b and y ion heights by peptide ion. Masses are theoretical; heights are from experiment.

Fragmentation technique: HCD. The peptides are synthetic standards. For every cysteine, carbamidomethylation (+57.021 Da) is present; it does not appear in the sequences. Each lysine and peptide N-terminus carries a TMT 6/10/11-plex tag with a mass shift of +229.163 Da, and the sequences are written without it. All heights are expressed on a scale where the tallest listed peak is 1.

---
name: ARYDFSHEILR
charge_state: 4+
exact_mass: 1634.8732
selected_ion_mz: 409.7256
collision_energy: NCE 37
mzs: [175.119,229.158,288.203,301.207,310.690,334.198,368.203,369.524,377.714,401.287,441.737,457.308,485.253,530.330,553.783,618.304,667.389,735.399,754.421,882.467,969.499]
intensities: [0.35,0.06,0.19,0.04,0.01,0.05,1.00,0.01,0.02,0.29,0.13,0.01,0.29,0.40,0.04,0.02,0.05,0.07,0.03,0.03,0.03]
label: ["y1+","b2++","y2+","b1+","b3++","y5++","b4++","b7+++","y6++","y3+","b5++","b2+","b6++","y4+","b7++","b8++","y5+","b4+","y6+","b5+","b6+"]

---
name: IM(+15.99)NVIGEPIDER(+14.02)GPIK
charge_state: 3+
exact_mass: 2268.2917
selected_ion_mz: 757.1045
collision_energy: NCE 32
mzs: [343.254,376.276,407.279,471.800,490.290,529.314,586.413,604.333,634.382,643.434,703.401,727.414,783.956,813.940,816.485,833.490,842.451,873.507,890.512,964.030,1002.549,1327.713,1456.755]
intensities: [0.07,0.04,0.08,1.00,0.01,0.01,0.03,0.01,0.20,0.10,0.04,0.06,0.06,0.02,0.04,0.03,0.01,0.01,0.03,0.04,0.07,0.09,0.01]
label: ["b1+","y1+","y5++","y6++","b2+","y7++","y3+","b3+","y9++","y4+","b4+","y11++","y12++","b12++","b5+","y13++","b13++","b6+","y14++","y15++","b7+","b10+","b11+"]

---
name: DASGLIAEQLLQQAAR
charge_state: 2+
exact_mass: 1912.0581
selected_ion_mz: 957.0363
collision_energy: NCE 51
mzs: [175.119,246.156,317.193,345.197,416.234,445.252,503.266,560.288,573.310,673.372,686.394,786.456,799.478,857.493,927.537,986.536,1114.594]
intensities: [0.46,0.07,0.07,0.99,0.34,0.05,0.42,1.00,0.03,1.00,0.03,0.34,0.02,0.16,0.02,0.08,0.02]
label: ["y1+","y2+","y3+","b1+","b2+","y4+","b3+","b4+","y5+","b5+","y6+","b6+","y7+","b7+","y8+","b8+","b9+"]

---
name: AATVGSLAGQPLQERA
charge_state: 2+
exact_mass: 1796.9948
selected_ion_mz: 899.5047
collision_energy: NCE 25
mzs: [246.156,301.207,372.244,375.199,473.292,503.257,572.361,616.341,629.382,713.394,716.414,829.498,841.453,854.981,957.557,969.511,1082.595,1085.615,1169.627,1226.649,1295.752,1325.717,1426.765,1497.802]
intensities: [0.43,0.82,0.85,0.16,0.78,0.17,1.00,0.03,0.29,0.77,0.31,0.35,0.11,0.28,0.11,0.31,0.10,0.48,0.10,0.37,0.04,0.11,0.12,0.08]
label: ["y2+","b1+","b2+","y3+","b3+","y4+","b4+","y5+","b5+","y6+","b6+","b7+","y7+","b15++","b9+","y9+","y10+","b10+","y11+","y12+","b12+","y13+","y14+","y15+"]

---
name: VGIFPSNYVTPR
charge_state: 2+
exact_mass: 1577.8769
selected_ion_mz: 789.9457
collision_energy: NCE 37
mzs: [175.119,272.172,329.239,373.219,386.260,472.288,499.344,635.351,646.413,743.465,749.394,830.497,836.426,933.479,944.540,1080.547,1107.604,1193.631,1250.653,1307.720]
intensities: [0.19,0.41,0.66,0.12,0.89,0.06,0.96,0.08,1.00,0.01,0.05,0.12,0.09,0.72,0.49,0.47,0.26,0.12,0.72,0.07]
label: ["y1+","y2+","b1+","y3+","b2+","y4+","b3+","y5+","b4+","b5+","y6+","b6+","y7+","y8+","b7+","y9+","b8+","y10+","y11+","b10+"]

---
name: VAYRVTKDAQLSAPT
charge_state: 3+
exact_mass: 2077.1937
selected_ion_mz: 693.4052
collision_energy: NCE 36
mzs: [217.118,288.155,329.239,360.224,400.276,563.339,638.911,696.424,719.440,731.943,795.972,852.514,875.488,896.030,931.549]
intensities: [1.00,0.07,0.06,0.03,0.03,0.02,0.02,0.34,0.02,0.09,0.36,0.21,0.02,0.35,0.10]
label: ["y2+","y3+","b1+","b4++","b2+","b3+","b7++","b8++","b4+","b9++","b10++","b11++","y14++","b12++","b13++"]

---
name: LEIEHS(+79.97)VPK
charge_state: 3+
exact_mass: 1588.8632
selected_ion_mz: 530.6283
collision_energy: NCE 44
mzs: [237.168,343.254,376.276,426.245,472.297,473.328,509.744,572.397,585.381,714.424]
intensities: [0.04,0.11,0.29,0.12,0.56,1.00,0.01,0.04,0.29,0.48]
label: ["y2++","b1+","y1+","b5++","b2+","y2+","b6++","y3+","b3+","b4+"]

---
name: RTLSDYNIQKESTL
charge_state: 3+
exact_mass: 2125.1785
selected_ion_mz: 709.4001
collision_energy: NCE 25
mzs: [132.102,233.150,244.163,320.182,344.221,401.735,449.224,467.774,483.266,524.316,540.288,596.830,660.859,802.462,806.482,839.488,904.009,934.541,947.525,1079.568,1161.668,1192.652,1324.731]
intensities: [0.01,0.07,0.01,0.02,0.02,1.00,0.02,0.03,0.06,0.03,0.23,0.31,0.20,0.01,0.09,0.07,0.04,0.09,0.04,0.03,0.01,0.01,0.09]
label: ["y1+","y2+","b2++","y3+","b4++","b5++","y4+","y6++","b6++","y7++","b7++","b8++","b9++","b5+","y5+","b10++","b11++","y6+","b12++","b7+","y8+","b8+","y9+"]

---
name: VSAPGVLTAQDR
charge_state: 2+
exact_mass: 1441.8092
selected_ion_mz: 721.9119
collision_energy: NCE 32
mzs: [175.119,290.146,329.239,416.271,418.204,478.762,487.308,489.242,584.361,590.289,641.382,703.373,740.450,802.442,853.534,859.463,954.582,956.516,1025.619,1027.553,1114.585,1153.678,1268.705]
intensities: [0.98,0.05,0.85,0.61,0.03,0.03,0.95,0.07,0.03,0.09,0.17,0.12,0.48,0.04,0.26,0.08,0.16,1.00,0.08,0.23,0.97,0.05,0.35]
label: ["y1+","y2+","b1+","b2+","y3+","y9++","b3+","y4+","b4+","y5+","b5+","y6+","b6+","y7+","b7+","y8+","b8+","y9+","b9+","y10+","y11+","b10+","b11+"]

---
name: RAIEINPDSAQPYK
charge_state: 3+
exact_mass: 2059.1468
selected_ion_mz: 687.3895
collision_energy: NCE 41
mzs: [193.639,229.158,270.173,285.700,318.700,350.221,376.276,386.271,406.763,457.308,463.785,512.311,539.339,569.825,613.341,636.392,648.859,699.435,712.888,764.450,812.519,835.488,922.520,926.562,1138.642,1225.674,1296.711]
intensities: [0.02,0.03,0.02,0.03,0.12,0.49,0.79,0.08,0.09,0.04,0.50,0.14,0.48,0.66,0.18,1.00,0.05,0.23,0.02,0.02,0.07,0.02,0.03,0.22,0.07,0.02,0.02]
label: ["b1++","b2++","y2++","b3++","y3++","b4++","y1+","b1+","b5++","b2+","b6++","b7++","y2+","b8++","b9++","y3+","b10++","b4+","b11++","y4+","b5+","y5+","y6+","b6+","b8+","b9+","b10+"]

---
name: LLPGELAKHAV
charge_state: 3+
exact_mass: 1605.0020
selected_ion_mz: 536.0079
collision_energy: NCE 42
mzs: [118.086,189.123,326.182,343.254,377.742,434.284,456.338,527.316,553.391,575.843,610.413,640.921,683.440,709.450,739.455,754.477,852.539,867.561,923.576,1053.625,1150.678]
intensities: [0.03,0.04,0.19,0.60,0.02,0.02,1.00,0.01,0.02,0.05,0.26,0.55,0.08,0.01,0.46,0.08,0.07,0.02,0.04,0.01,0.02]
label: ["y1+","y2+","y3+","b1+","y5++","y6++","b2+","y8++","b3+","y9++","b4+","b8++","y4+","b9++","b5+","y5+","b6+","y6+","b7+","y8+","y9+"]